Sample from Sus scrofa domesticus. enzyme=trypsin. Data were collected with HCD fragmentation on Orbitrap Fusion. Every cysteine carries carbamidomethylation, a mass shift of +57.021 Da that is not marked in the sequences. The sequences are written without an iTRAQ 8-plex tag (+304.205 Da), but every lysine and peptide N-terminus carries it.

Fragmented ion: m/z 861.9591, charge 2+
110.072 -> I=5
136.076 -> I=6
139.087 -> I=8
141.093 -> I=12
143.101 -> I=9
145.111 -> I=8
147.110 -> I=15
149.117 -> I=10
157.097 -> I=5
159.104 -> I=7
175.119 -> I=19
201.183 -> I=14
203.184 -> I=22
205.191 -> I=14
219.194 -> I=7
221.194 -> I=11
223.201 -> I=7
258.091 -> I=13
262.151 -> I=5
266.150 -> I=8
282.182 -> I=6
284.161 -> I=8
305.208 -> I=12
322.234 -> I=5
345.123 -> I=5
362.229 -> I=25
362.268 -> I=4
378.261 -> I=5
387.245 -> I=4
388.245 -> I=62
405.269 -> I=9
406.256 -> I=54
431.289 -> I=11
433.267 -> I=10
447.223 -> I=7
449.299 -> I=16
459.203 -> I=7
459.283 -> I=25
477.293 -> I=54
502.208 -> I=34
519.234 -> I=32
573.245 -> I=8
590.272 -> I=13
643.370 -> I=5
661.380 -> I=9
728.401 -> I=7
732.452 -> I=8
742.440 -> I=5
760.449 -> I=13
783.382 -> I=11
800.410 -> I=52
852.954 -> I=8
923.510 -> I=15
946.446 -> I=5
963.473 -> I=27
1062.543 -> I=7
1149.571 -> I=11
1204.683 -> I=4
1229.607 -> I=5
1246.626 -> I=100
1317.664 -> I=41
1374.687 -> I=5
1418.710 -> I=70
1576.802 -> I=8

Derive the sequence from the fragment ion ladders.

The 2+ precursor at m/z 861.9591 corresponds to a neutral mass of 1721.904 Da.

We read the y series from the C-terminus, starting from water plus a proton (19.018):
y1 175.119: +156.101 = R
y2 262.151: +87.032 = S
y4 519.234: +257.083 = a gap (could be C(+57.02) + P, or E + Q, in either order)
y5 590.272: +71.038 = A
y7 800.410: +210.138 = a gap (could be L/I + P, in either order)
y8 963.473: +163.063 = Y
y9 1062.543: +99.070 = V
y10 1149.571: +87.028 = S
y11 1246.626: +97.055 = P
y12 1317.664: +71.038 = A
Intact peptide (MH+) less the final y ion: 405.25 = T with the terminal +304.21

Stepping through the b ions from the N-terminus, beginning from a proton (1.007):
b1 406.256: +405.249 = T with the terminal +304.21
b2 477.293: +71.037 = A
b4 661.380: +184.087 = a gap (could be P + S, in either order)
b5 760.449: +99.069 = V
b6 923.510: +163.061 = Y
b 1204.683: +281.173 = an unread stretch

Together the steps give TAPSVY[gap 210.138]A[gap 257.083]SR, with each open stretch written as its mass.

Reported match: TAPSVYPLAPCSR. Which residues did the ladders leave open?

210.138 Da is PL, whose residues add up to 210.137.
257.083 Da is PC(+57.02), whose residues add up to 257.083.
The peptide's calculated mass is 1721.908 Da.

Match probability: 0.99
Fragment assignments: 175.119 -> y1 | 262.151 -> y2 | 519.234 -> y4 | 590.272 -> y5 | 800.410 -> y7 | 963.473 -> y8 | 1062.543 -> y9 | 1149.571 -> y10 | 1246.626 -> y11 | 1317.664 -> y12 | 406.256 -> b1 | 477.293 -> b2 | 661.380 -> b4 | 760.449 -> b5 | 923.510 -> b6 | 1204.683 -> b9 | 502.208 -> y4-NH3 | 573.245 -> y5-NH3 | 783.382 -> y7-NH3 | 946.446 -> y8-NH3 | 1229.607 -> y11-NH3 | 459.283 -> b2-H2O | 643.370 -> b4-H2O | 742.440 -> b5-H2O | 449.299 -> a2 | 732.452 -> a5 | 852.954 -> precursor-H2O²⁺ | 258.091 -> int PC | 266.150 -> int PSV-H2O | 282.182 -> int PLA | 284.161 -> int PSV | 345.123 -> int PCS | 447.223 -> int PSVY | 136.076 -> immonium Y